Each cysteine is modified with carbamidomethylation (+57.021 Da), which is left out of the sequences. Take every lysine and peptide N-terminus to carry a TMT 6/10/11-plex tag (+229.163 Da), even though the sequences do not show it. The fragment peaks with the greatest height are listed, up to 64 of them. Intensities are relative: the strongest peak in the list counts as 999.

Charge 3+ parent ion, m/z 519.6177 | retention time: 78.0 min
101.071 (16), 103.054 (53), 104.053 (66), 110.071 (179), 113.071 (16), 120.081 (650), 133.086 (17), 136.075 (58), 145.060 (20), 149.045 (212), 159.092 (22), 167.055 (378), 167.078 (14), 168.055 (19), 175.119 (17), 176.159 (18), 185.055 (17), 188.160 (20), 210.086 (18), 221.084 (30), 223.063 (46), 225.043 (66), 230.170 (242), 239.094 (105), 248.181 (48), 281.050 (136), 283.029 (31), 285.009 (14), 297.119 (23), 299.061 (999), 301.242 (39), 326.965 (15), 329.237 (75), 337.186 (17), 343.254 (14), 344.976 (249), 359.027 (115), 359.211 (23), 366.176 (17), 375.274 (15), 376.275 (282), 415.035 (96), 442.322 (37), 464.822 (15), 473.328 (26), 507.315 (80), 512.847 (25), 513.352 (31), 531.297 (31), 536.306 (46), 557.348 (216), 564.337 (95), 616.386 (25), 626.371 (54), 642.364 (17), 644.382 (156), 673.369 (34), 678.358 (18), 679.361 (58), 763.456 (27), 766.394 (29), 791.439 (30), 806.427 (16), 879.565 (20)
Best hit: VLDSFSN[+0.9840]GMK
Confidence: confident
Modifications: deamidation on N7
Theoretical neutral mass: 1555.8322 Da
Precursor error: -0.6 ppm
Protein match: Hemoglobin subunit beta (HBB, P02070)
Residues: 66-75
Taxon: Bos taurus
Precursor neutral mass: 1555.831 Da
Identified fragments:
101.071 16 unassigned
103.054 53 unassigned
104.053 66 immonium M
110.071 179 unassigned
113.071 16 unassigned
120.081 650 immonium F
133.086 17 unassigned
136.075 58 unassigned
145.060 20 unassigned
149.045 212 unassigned
159.092 22 unassigned
167.055 378 unassigned
167.078 14 unassigned
168.055 19 unassigned
175.119 17 unassigned
176.159 18 unassigned
185.055 17 unassigned
188.160 20 unassigned
210.086 18 unassigned
221.084 30 unassigned
223.063 46 unassigned
225.043 66 unassigned
230.170 242 whole tag
239.094 105 unassigned
248.181 48 unassigned
281.050 136 unassigned
283.029 31 unassigned
285.009 14 unassigned
297.119 23 unassigned
299.061 999 unassigned
301.242 39 a(1)+
326.965 15 unassigned
329.237 75 b(1)+
337.186 17 unassigned
343.254 14 unassigned
344.976 249 unassigned
359.027 115 unassigned
359.211 23 unassigned
366.176 17 unassigned
375.274 15 unassigned
376.275 282 y(1)+
415.035 96 unassigned
442.322 37 b(2)+
464.822 15 unassigned
473.328 26 unassigned
507.315 80 y(2)+
512.847 25 unassigned
513.352 31 unassigned
531.297 31 unassigned
536.306 46 unassigned
557.348 216 b(3)+
564.337 95 y(3)+
616.386 25 a(4)+
626.371 54 b(4)-H2O+
642.364 17 unassigned
644.382 156 b(4)+
673.369 34 unassigned
678.358 18 unassigned
679.361 58 y(4)+
763.456 27 a(5)+
766.394 29 y(5)+
791.439 30 b(5)+
806.427 16 unassigned
879.565 20 unassigned

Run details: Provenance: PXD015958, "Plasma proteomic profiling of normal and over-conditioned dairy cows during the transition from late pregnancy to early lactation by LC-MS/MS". Source species: Bos taurus. Experimental condition: strain: Holstein; material: blood plasma. Protein digestion was performed with trypsin. Mass spectrometer: Q Exactive Plus.